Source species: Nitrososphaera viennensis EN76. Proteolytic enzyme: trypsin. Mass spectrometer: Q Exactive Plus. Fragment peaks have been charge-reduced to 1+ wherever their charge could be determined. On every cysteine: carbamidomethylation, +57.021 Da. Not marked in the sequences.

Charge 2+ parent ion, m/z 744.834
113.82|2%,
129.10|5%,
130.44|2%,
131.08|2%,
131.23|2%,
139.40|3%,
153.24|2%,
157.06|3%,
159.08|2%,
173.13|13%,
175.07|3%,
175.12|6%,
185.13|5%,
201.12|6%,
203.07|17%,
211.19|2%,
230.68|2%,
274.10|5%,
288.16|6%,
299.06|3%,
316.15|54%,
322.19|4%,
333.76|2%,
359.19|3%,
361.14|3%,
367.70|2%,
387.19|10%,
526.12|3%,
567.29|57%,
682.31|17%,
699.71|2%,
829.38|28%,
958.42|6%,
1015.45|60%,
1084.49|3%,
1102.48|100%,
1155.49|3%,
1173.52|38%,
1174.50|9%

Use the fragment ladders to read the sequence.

Charge 2+ and m/z 744.834 put the neutral mass of the precursor at 1487.653 Da.

y series, C-terminal end first, starting from the mass of water plus a proton (19.018):
y1 175.12: +156.10 = R
y2 322.19: +147.07 = F
y? 567.29: +245.10 = a gap that could be M + N
y? 682.31: +115.02 = D
y? 829.38: +147.07 = F
y? 958.42: +129.04 = E
y? 1015.45: +57.03 = G
y? 1102.48: +87.03 = S
y? 1173.52: +71.04 = A
Taking the last y ion from MH+ leaves 315.14 = a gap that could be E + W

b ions, from the N-terminus, starting at a proton (1.007):
b2 203.07: +202.06 = a gap that could be A + M, or D + S
b3 316.15: +113.08 = L/I
b4 387.19: +71.04 = A

Reading, N- to C-terminus: (202.06 Da)LASGEFD(245.10 Da)FR (unresolved stretches are given as masses). Any L could be I.

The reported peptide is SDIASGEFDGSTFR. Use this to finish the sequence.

202.06: SD, 202.059 by calculation
245.10: GST, 245.101 by calculation
Peptide mass: 1487.653 Da (calculated).

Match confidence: near certain
Interpreted peaks: 131.08 [int. AS-CO], 159.08 [int. AS], 175.07 [a2], 175.12 [y1], 185.13 [int. IA], 203.07 [b2], 274.10 [int. SGE], 288.16 [a3], 316.15 [b3], 322.19 [y2], 359.19 [a4], 387.19 [b4], 567.29 [y5], 682.31 [y6], 829.38 [y7], 958.42 [y8], 1015.45 [y9], 1102.48 [y10], 1155.49 [y11-H2O], 1173.52 [y11]